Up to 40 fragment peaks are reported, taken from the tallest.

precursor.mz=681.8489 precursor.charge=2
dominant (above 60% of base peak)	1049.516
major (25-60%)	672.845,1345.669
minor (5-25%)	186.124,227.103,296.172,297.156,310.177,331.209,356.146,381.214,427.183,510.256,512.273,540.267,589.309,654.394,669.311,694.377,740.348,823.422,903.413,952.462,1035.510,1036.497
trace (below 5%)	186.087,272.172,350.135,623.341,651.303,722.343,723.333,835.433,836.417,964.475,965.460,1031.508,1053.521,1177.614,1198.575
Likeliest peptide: QGKPEEALEAYK 99%
Modified residues: none; Precursor error: +0.4 ppm; Matched intensity: 77%; Cleavages seen: 9 of 11; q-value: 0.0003; Source protein: Small glutamine-rich tetratricopeptide repeat-containing protein 2 (SGT2, Q12118); Measured neutral mass: 1361.683 Da
Peaks accounted for: {"186.09": "b2", "186.12": "internal GK", "227.10": "internal PE", "296.17": "b3-H2O", "297.16": "b3-NH3", "310.18": "y2", "356.15": "internal PEE", "381.21": "y3", "427.18": "internal PEEA", "510.26": "y4", "540.27": "internal PEEAL", "589.31": "y10^2", "623.34": "y5", "669.31": "internal PEEALE", "672.85": "prec-H2O^2", "694.38": "y6", "722.34": "b7-H2O", "723.33": "b7-NH3", "823.42": "y7", "835.43": "b8-H2O", "836.42": "b8-NH3", "952.46": "y8", "964.48": "b9-H2O", "965.46": "b9-NH3", "1031.51": "y9-H2O", "1035.51": "b10-H2O", "1036.50": "b10-NH3", "1049.52": "y9", "1053.52": "b10", "1177.61": "y10", "1198.58": "b11-H2O"}

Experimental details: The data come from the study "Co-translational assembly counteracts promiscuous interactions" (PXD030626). The analysed material came from Saccharomyces cerevisiae. Sample details: material: affinity pull-down eluate. Protein cleavage by trypsin. The experiment used Orbitrap Fusion Lumos as its mass spectrometer. Fragment m/z values are singly charged equivalents where a charge could be assigned, and as recorded otherwise.